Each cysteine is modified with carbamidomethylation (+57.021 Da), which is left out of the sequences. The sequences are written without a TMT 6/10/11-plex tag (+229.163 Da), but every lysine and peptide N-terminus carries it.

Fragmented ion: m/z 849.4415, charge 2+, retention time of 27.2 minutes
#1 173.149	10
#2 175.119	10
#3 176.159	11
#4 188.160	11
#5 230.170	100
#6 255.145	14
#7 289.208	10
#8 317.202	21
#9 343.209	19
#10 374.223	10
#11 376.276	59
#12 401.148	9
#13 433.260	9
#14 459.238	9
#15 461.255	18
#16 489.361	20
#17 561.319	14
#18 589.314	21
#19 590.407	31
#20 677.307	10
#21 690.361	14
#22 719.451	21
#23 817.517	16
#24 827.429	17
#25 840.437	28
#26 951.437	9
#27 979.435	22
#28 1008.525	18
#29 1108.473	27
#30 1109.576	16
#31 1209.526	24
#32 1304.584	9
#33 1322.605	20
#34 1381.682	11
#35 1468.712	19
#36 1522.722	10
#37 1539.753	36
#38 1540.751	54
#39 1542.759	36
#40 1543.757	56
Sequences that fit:
* SGSQTCEETLK, 0.99
Mods: only the fixed ones
Matched intensity: 60%
Cleavages seen: 9 of 10
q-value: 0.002
Organism: Rattus norvegicus
Residues the ladder does not order: C6-E7
What each peak is: [(230.17, "intact tag"), (289.21, "a1"), (317.20, "b1"), (374.22, "b2"), (376.28, "y1"), (433.26, "a3"), (461.26, "b3"), (489.36, "y2"), (561.32, "a4"), (589.31, "b4"), (590.41, "y3"), (690.36, "b5"), (719.45, "y4"), (840.44, "parent-H2O^2"), (951.44, "a7"), (979.44, "b7"), (1008.53, "y6"), (1108.47, "b8"), (1109.58, "y7"), (1209.53, "b9"), (1322.61, "b10"), (1381.68, "y10")]

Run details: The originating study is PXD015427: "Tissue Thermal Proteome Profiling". Taxon: Rattus norvegicus. Thermal proteome profiling is applied to tissues from animals dosed with the histone deacetylase inhibitor panobinostat, and to whole blood, to map proteome-wide thermal stability and organ-specific target and off-target engagement. Samples heated across a temperature range are multiplexed with TMT10 labels, so each run holds several temperature points. The proteins were cleaved with trypsin. Acquired on Q Exactive with HCD.